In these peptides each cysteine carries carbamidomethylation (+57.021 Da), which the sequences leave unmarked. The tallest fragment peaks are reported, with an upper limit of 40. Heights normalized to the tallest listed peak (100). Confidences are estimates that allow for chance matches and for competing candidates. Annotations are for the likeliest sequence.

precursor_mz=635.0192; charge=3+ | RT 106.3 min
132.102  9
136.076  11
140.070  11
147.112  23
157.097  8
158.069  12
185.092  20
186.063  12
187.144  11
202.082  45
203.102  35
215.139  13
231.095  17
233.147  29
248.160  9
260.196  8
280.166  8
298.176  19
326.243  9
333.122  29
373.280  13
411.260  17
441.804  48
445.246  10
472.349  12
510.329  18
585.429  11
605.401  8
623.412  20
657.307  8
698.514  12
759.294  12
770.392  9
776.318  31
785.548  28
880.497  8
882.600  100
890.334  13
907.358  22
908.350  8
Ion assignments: 147.11 (y1), 157.10 (int PS-CO), 185.09 (int PS), 187.14 (y3++), 260.20 (y2), 280.17 (int LPS-H2O), 298.18 (int LPS), 326.24 (int ILV), 373.28 (y3), 411.26 (int LPSI), 441.80 (y8++), 472.35 (y4), 510.33 (int PSILV), 585.43 (y5), 623.41 (int PSILVL), 698.51 (y6), 759.29 (b7-NH3), 776.32 (b7), 785.55 (y7), 882.60 (y8), 890.33 (b8-NH3), 907.36 (b8)
Assignment: FGAQNEEMLPSILVLLK as its M+1 isotope
Confidence: 0.90
Modifications: none | Molecular formula: C87H144N20O25S | Theoretical neutral mass: 1901.0332 Da | Share of listed intensity explained: 62% | Protein: Coatomer subunit gamma-1 (COPG1, Q9Y678) | Organism: Homo sapiens

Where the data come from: The sample material stems from Homo sapiens. Sample details: material: lung tissue; clinical group: adjacent non-malignant lung tissue; method: nanoLC-MS/MS, Q Exactive Plus, data-dependent, label-free. Digest: trypsin. Fragmentation was done with HCD.